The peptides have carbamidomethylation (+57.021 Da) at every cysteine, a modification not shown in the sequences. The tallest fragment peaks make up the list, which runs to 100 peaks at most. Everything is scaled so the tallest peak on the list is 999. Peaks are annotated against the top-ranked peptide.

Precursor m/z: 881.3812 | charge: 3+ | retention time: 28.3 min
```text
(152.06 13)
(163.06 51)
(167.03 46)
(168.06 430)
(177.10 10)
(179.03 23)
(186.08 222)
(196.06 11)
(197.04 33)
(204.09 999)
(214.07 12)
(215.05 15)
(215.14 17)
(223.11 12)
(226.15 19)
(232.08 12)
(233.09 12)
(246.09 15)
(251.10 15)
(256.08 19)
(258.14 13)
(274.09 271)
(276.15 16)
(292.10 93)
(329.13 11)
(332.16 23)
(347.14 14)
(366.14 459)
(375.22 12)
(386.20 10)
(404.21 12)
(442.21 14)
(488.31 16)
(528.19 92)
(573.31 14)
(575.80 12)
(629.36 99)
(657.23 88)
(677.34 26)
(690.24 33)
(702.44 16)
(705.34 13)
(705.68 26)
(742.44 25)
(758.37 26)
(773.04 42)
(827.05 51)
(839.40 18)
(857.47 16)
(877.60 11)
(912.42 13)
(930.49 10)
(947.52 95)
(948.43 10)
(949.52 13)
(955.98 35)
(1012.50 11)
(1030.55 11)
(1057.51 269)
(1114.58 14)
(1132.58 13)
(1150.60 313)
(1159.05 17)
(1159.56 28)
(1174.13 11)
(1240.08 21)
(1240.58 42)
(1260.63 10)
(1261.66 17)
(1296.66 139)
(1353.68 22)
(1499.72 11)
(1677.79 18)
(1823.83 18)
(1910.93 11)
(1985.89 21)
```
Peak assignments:
mz,ion
276.15,y2 +EK
375.22,y3 +V
488.31,y4 +L
702.44,y6 +TL
246.09,b2 +NM
347.14,b3 +T
573.31,b5 +LL
258.14,y2-H2O
329.13,b3-H2O
442.21,b4-H2O
168.06,HexNAc-2H2O
186.08,HexNAc-H2O
204.09,HexNAc
274.09,NeuAc-H2O
292.10,NeuAc
366.14,HexHexNAc
528.19,Hex2HexNAc
575.80,Y1++
657.23,HexHexNAcNeuAc
677.34,Y2++
758.37,Y3++
839.40,Y4++
947.52,Y0
1150.60,Y1
1296.66,Y1+Fuc
1353.68,Y2
1499.72,Y2+Fuc
1677.79,Y4
215.14,internal TL
Interpretation: N[+1694.6027]MTLLVEK - 90%
Modified residues: an N-glycan of composition HexNAc3Hex4Fuc1NeuAc1 on N1 | Chemical formula: C106H180N14O60S | Calculated mass: 2641.1185 Da | Error: +1.2 ppm | Backbone bonds with an ion: 5 of 7 | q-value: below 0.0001 | Residues the ladder does not order: N1-M2, E7-K8

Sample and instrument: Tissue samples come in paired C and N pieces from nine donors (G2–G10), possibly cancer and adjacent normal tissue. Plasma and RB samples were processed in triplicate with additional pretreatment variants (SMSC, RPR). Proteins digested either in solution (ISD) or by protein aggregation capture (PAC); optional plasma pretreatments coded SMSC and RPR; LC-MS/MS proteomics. Protease for the digest: trypsin. Fragmentation type: HCD.